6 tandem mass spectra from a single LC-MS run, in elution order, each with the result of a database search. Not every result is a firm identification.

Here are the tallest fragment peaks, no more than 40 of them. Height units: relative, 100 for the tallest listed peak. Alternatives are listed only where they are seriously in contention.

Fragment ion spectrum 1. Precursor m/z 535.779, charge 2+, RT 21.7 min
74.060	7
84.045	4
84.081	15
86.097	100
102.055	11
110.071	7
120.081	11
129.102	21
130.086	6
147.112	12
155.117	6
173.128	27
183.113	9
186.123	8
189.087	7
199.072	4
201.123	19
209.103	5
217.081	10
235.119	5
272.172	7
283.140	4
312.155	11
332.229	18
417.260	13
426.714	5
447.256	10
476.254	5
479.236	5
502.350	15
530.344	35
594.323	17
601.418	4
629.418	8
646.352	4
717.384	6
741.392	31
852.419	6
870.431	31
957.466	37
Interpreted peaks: 147.112 (y1); 332.229 (y3); 447.256 (y4); 594.323 (y5); 741.392 (y6); 870.431 (y7); 957.466 (y8); 479.236 (y8²⁺); 201.123 (b2); 129.102 (y1-H2O); 130.086 (y1-NH3); 852.419 (y7-H2O); 426.714 (y7-H2O²⁺); 183.113 (b2-H2O); 312.155 (b3-H2O); 173.128 (a2); 186.123 (int GK); 189.087 (int SE-CO); 199.072 (int SE-H2O); 217.081 (int SE); 84.045 (imm E-H2O); 84.081 (imm K-NH3); 86.097 (imm L/I); 102.055 (imm E); 120.081 (imm F)
Peptide matches:
#1 LSEFFDGKK - 99%
From protein: non-chaperonin molecular chaperone ATPase (SMACR_04972, A0A8S8ZGD3)
Position in protein: 439-447
Measured neutral mass: 1069.543 Da
Specificity: one end was not made by the enzyme

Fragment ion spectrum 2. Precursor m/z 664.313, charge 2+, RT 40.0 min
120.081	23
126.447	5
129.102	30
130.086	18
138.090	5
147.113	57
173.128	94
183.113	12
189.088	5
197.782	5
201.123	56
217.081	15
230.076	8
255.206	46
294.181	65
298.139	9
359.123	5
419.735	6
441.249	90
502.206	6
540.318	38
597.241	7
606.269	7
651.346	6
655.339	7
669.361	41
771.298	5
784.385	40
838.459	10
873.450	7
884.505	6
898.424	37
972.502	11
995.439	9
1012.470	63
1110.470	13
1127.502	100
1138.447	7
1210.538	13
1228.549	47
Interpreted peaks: 147.113 (y1); 294.181 (y2); 441.249 (y3); 540.318 (y4); 669.361 (y5); 784.385 (y6); 898.424 (y7); 1012.470 (y8); 1127.502 (y9); 1228.549 (y10); 201.123 (b2); 129.102 (y1-H2O); 130.086 (y1-NH3); 651.346 (y5-H2O); 995.439 (y8-NH3); 1110.470 (y9-NH3); 1210.538 (y10-H2O); 606.269 (y10-NH3²⁺); 183.113 (b2-H2O); 298.139 (b3-H2O); 173.128 (a2); 189.088 (int TD-CO); 217.081 (int TD); 230.076 (int DN); 120.081 (imm F)
Peptide matches:
#1 VTDNNN(+0.98)EVFFK - 98%
From protein: Ubiquitin-like domain-containing protein (SMACR_08473, A0A8S8ZGP5)
Position in protein: 27-37
Measured neutral mass: 1326.611 Da

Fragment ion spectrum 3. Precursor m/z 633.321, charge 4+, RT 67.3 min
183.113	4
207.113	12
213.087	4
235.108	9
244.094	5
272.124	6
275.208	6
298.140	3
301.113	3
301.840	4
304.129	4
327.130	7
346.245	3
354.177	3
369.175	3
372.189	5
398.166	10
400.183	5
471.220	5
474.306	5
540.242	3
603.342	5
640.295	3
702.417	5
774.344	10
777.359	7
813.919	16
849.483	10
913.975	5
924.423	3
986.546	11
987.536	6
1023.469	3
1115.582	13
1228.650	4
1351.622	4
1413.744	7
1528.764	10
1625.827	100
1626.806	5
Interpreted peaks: 275.208 (y2); 346.245 (y3); 474.306 (y4); 603.342 (y5); 702.417 (y6); 849.483 (y7); 986.546 (y8); 1115.582 (y9); 1228.650 (y10); 1413.744 (y12); 1528.764 (y13); 1625.827 (y14); 244.094 (b3); 301.113 (b4); 400.183 (b5); 471.220 (b6); 774.344 (b9-H2O); 372.189 (a5); 207.113 (int AY-CO); 213.087 (int PD); 235.108 (int AY); 272.124 (int N(+0.98)GV); 327.130 (int PDN); 398.166 (int PDNA); 640.295 (int PDNAIE)
Peptide matches:
#1 GAN(+0.98)GVAYASLPDNAIEHFVEQAKK - 95%
From protein: Pyruvate carboxylase (SMACR_05967, A0A8S8ZUM7)
Position in protein: 618-641
Measured neutral mass: 2529.255 Da

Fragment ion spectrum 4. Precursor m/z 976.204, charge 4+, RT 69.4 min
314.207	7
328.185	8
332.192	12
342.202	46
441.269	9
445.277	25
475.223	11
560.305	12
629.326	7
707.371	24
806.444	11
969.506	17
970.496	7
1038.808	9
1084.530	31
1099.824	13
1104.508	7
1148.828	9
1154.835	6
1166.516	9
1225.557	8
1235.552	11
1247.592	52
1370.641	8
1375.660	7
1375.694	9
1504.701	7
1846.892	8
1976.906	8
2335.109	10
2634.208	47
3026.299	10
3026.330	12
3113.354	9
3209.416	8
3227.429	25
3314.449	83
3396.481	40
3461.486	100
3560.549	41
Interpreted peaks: 332.192 (y3); 445.277 (y4); 560.305 (y5); 707.371 (y6); 806.444 (y7); 969.506 (y8); 1084.530 (y9); 1247.592 (y10); 1375.694 (y11); 2335.109 (y19); 3026.330 (y25); 3113.354 (y26); 3227.429 (y27); 3314.449 (y28); 3461.486 (y29); 3560.549 (y30); 342.202 (b3); 441.269 (b4); 2634.208 (y21-H2O); 1504.701 (y25-H2O²⁺); 3209.416 (y27-H2O); 314.207 (a3); 328.185 (int DIV); 475.223 (int DIVM(+15.99))
Peptide matches:
#1 IDIVM(+15.99)SNSGTESW(+15.99)DKTEEITEEKYDYVFDLNAK - 55%
Measured neutral mass: 3900.787 Da

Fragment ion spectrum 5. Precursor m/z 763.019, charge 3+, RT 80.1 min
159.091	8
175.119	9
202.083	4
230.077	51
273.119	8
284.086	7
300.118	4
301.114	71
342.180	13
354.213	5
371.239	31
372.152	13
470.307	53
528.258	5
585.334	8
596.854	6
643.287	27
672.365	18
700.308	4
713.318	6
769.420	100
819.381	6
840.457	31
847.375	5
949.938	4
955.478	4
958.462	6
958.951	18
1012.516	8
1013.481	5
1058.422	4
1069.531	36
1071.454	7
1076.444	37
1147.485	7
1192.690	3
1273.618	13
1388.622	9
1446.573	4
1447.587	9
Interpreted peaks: 175.119 (y1); 371.239 (y3); 470.307 (y4); 585.334 (y5); 672.365 (y6); 769.420 (y7); 840.457 (y8); 955.478 (y9); 1012.516 (y10); 1069.531 (y11); 1273.618 (y13); 958.462 (y18²⁺); 230.077 (b2); 301.114 (b3); 372.152 (b4); 713.318 (b7); 1071.454 (b10); 1447.587 (b14); 354.213 (y3-NH3); 949.938 (y18-NH3²⁺); 284.086 (b3-NH3); 202.083 (a2); 273.119 (a3); 300.118 (int PSD); 342.180 (int PPF); 528.258 (int PPFW); 643.287 (int PPFWN(+0.98)); 700.308 (int PPFWN(+0.98)G); 159.091 (imm W)
Peptide matches:
#1 NDAAPPFWN(+0.98)GFGGDAPSDVPVR - 95%
From protein: cAMP-dependent protein kinase regulatory subunit (SMACR_03233, A0A8S9A2G6)
Position in protein: 51-72
Measured neutral mass: 2286.035 Da

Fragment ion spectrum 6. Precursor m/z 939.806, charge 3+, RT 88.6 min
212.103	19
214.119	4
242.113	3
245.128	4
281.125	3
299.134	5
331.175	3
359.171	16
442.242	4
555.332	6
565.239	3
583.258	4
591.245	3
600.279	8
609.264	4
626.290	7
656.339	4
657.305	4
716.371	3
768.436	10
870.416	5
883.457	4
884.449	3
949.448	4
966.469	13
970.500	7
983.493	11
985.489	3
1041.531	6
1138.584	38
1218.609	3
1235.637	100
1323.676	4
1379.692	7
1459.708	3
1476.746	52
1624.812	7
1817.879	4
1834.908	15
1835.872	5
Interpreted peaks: 442.242 (y4); 768.436 (y7); 883.457 (y8); 970.500 (y9); 1041.531 (y10); 1138.584 (y11); 1235.637 (y12); 1379.692 (y14); 1476.746 (y15); 1834.908 (y18); 214.119 (b2); 626.290 (b6); 870.416 (b8); 983.493 (b9); 1218.609 (y12-NH3); 1459.708 (y15-NH3); 1817.879 (y18-NH3); 609.264 (b6-NH3); 966.469 (b9-NH3); 212.103 (int NP); 242.113 (int PGS); 245.128 (int PF); 281.125 (int NPS-H2O); 299.134 (int NPS); 359.171 (int NPF); 600.279 (int PNFPGS); 656.339 (int PSNPFI)
Peptide matches:
#1 VNNPSNPFIPNFPGSPPASDNVLLN(-17.03)GR - 70%
Measured neutral mass: 2816.396 Da

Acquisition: This sample is of Sordaria macrospora origin. Peptides were produced with trypsin as the protease.